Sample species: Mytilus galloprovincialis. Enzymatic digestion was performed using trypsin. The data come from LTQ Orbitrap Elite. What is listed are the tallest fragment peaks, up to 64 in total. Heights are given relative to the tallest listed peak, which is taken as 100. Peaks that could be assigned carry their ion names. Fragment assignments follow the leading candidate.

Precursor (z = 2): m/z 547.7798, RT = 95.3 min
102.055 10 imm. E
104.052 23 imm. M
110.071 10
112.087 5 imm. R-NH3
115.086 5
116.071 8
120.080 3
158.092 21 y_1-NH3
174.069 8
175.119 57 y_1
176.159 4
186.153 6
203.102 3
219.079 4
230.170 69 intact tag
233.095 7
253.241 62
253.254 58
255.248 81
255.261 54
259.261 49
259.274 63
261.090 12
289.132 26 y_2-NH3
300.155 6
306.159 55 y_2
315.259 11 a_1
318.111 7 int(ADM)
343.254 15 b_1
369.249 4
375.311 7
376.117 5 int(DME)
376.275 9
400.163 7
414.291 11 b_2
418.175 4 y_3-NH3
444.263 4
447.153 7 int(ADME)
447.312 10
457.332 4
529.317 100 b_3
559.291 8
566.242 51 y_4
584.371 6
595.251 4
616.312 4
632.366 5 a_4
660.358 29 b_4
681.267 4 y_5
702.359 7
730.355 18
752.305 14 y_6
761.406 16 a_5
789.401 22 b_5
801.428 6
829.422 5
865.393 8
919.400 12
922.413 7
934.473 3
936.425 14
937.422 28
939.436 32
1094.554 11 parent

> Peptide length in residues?
7 residues.

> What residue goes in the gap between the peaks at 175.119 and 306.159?
Observed 131.040, residue mass 131.040, matched to methionine (M).

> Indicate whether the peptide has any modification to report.
Yes, specifically a TMT 6/10/11-plex tag on the N-terminus.

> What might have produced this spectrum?
(tmt)-LADMEMR, very strong, 99%

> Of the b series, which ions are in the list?
b1, b2, b3, b4 and b5.

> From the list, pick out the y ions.
y1, y2, y4, y5 and y6.

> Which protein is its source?
Short-chain specific acyl-CoA dehydrogenase, mitochondrial (MGAL_10B091276, A0A8B6E2Q4), residues 312 to 318; the same sequence is also encoded elsewhere (other genes: 2).

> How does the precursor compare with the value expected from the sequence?
The calculated m/z is 547.7804, so the error is -1.1 ppm.